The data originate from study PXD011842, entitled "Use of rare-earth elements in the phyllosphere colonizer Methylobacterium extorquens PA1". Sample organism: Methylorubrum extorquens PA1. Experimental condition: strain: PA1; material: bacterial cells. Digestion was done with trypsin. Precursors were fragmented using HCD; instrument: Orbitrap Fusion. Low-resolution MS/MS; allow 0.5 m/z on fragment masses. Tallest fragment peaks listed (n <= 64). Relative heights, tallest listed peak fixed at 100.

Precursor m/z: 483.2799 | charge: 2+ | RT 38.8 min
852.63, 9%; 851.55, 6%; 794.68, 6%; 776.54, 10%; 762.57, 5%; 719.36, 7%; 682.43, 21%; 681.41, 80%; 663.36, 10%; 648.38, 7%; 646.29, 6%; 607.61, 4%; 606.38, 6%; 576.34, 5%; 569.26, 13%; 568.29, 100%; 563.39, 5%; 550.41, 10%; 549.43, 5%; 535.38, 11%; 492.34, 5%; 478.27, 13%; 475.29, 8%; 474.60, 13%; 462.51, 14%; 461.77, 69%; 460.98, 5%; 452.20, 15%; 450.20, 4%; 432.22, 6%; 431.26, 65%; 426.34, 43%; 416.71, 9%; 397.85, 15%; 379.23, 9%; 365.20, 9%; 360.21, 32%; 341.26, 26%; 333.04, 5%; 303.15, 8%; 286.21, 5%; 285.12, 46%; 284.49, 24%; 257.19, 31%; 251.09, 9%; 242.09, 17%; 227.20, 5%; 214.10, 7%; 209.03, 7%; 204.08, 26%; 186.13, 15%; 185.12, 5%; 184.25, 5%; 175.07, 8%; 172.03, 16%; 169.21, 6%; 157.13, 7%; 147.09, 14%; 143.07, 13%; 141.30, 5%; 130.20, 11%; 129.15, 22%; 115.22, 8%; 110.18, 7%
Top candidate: (carb)-AGIIHAGVGK (confidence 0.90)
PTMs: carbamylation on the N-terminus
Chemical formula: C42H72N14O12
Precursor mass error: -0.2 ppm
Matched intensity: 61%
Cleavages seen: 9 of 9
From protein: Large ribosomal subunit protein uL1 (rplA, A9W8M1)
Protein positions: 168-177
Ions assigned:
852.63, 9% <?>; 851.55, 6% <y9>; 794.68, 6% <?>; 776.54, 10% <?>; 762.57, 5% <?>; 719.36, 7% <?>; 682.43, 21% <y7 iso1>; 681.41, 80% <y7>; 663.36, 10% <b7>; 648.38, 7% <?>; 646.29, 6% <?>; 607.61, 4% <?>; 606.38, 6% <b6>; 576.34, 5% <?>; 569.26, 13% <y6 iso1>; 568.29, 100% <y6>; 563.39, 5% <?>; 550.41, 10% <?>; 549.43, 5% <?>; 535.38, 11% <b5>; 492.34, 5% <?>; 478.27, 13% <?>; 475.29, 8% <?>; 474.60, 13% <?>; 462.51, 14% <?>; 461.77, 69% <?>; 460.98, 5% <?>; 452.20, 15% <?>; 450.20, 4% <?>; 432.22, 6% <y5 iso1>; 431.26, 65% <y5>; 426.34, 43% <y9++>; 416.71, 9% <?>; 397.85, 15% <y8++>; 379.23, 9% <?>; 365.20, 9% <?>; 360.21, 32% <y4>; 341.26, 26% <y7++>; 333.04, 5% <?>; 303.15, 8% <y3>; 286.21, 5% <?>; 285.12, 46% <b3>; 284.49, 24% <?>; 257.19, 31% <a3>; 251.09, 9% <?>; 242.09, 17% <?>; 227.20, 5% <?>; 214.10, 7% <?>; 209.03, 7% <?>; 204.08, 26% <y2>; 186.13, 15% <y2-H2O>; 185.12, 5% <?>; 184.25, 5% <?>; 175.07, 8% <?>; 172.03, 16% <b2>; 169.21, 6% <?>; 157.13, 7% <?>; 147.09, 14% <y1>; 143.07, 13% <?>; 141.30, 5% <?>; 130.20, 11% <?>; 129.15, 22% <y1-H2O>; 115.22, 8% <?>; 110.18, 7% <H immonium>